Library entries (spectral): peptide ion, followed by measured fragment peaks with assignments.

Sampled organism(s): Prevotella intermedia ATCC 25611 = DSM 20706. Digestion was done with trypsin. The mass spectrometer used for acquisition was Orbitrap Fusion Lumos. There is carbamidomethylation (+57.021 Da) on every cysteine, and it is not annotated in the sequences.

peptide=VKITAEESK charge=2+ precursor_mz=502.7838
84.080	27	immonium K-NH3
86.096	2	immonium L/I
99.091	1	?
101.107	5	immonium K
120.080	3	?
129.102	100	y1-H2O
130.086	4	y1-NH3
130.100	1	?
147.112	6	y1
171.149	1	?
175.086	2	?
175.119	2	?
183.149	12	?
185.165	1	?
197.165	1	?
198.123	1	?
199.144	1	?
200.176	2	a2
210.160	3	b2-H2O
211.144	6	b2-NH3
213.160	1	?
216.134	4	y2-H2O
228.171	12	b2
234.145	28	y2
270.182	3	?
299.244	2	?
309.228	3	?
310.212	2	?
323.243	1	b3-H2O
327.239	3	?
332.109	1	?
341.255	2	b3
345.177	2	y3-H2O
349.172	2	?
363.187	1	y3
412.328	2	?
431.177	2	internal TAEE
436.204	9	?
440.237	2	?
440.322	2	?
444.737	2	y8-NH3(2+)
453.250	7	y8(2+)
492.229	1	y4
493.254	2	?
493.779	2	parent-H2O(2+)
494.272	10	parent-NH3(2+)
526.250	1	?
544.261	4	?
547.234	3	?
563.268	4	y5
565.247	9	?
569.280	5	?
569.364	1	?
591.220	2	?
631.289	1	?
644.290	1	?
646.297	2	?
664.315	12	y6
674.288	2	?
678.330	18	?
678.389	1	?
738.285	1	?
753.414	2	b7-H2O
754.407	1	?
759.388	4	y7-H2O
771.352	1	?
771.425	10	b7
777.398	73	y7
858.455	2	b8
876.369	1	?
876.466	22	?
887.449	1	?
Certainty: 99%